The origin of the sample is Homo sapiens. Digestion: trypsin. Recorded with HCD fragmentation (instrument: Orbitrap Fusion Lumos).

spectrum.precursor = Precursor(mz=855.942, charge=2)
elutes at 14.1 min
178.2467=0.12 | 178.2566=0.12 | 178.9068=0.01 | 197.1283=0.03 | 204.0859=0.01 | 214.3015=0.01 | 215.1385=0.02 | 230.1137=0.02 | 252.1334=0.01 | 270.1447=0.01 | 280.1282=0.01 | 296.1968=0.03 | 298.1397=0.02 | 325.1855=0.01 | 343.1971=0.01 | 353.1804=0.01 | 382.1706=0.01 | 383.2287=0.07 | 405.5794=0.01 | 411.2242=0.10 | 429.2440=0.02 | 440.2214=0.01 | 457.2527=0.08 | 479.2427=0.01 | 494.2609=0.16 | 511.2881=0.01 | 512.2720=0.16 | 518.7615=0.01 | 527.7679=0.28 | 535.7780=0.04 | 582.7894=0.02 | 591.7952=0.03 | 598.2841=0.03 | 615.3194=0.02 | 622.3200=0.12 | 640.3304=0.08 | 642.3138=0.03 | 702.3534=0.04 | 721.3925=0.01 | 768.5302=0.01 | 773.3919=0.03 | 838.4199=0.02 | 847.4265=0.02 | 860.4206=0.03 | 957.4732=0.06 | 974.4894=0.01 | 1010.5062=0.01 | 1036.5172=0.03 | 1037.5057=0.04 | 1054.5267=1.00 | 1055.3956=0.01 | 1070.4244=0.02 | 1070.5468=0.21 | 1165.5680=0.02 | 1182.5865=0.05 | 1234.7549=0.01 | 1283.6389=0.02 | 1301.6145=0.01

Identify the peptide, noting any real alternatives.
QSVLTQPPSASGTPGQR
Probability correct: 99%
Close rivals: none

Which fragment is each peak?
y4 457.25
y6 615.32
y7 702.35
y8 773.39
y9 860.42
y10 957.47
y10^2 479.24
y11 1054.53
y11^2 527.77
y12 1182.59
y12^2 591.80
y13 1283.64
y13^2 642.31
y4-17 440.22
y11-18 1036.52
y11-17 1037.51
y11-18^2 518.76
y12-17 1165.57
y12-18^2 582.79
b3-17 298.14
b4-17 411.22
b5-18 511.29
b5-17 512.27
b6-17 640.33
precursor-17^2 847.43
internal LT-18 197.13
internal LT 215.14
internal TQ 230.11
internal LTQ-18 325.19
internal LTQ 343.20
internal PPSA 353.18

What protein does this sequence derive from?
Immunoglobulin lambda variable 1-44 (IGLV1-44, P01699), residues 20 to 36; it is shared, with other genes numbering 1.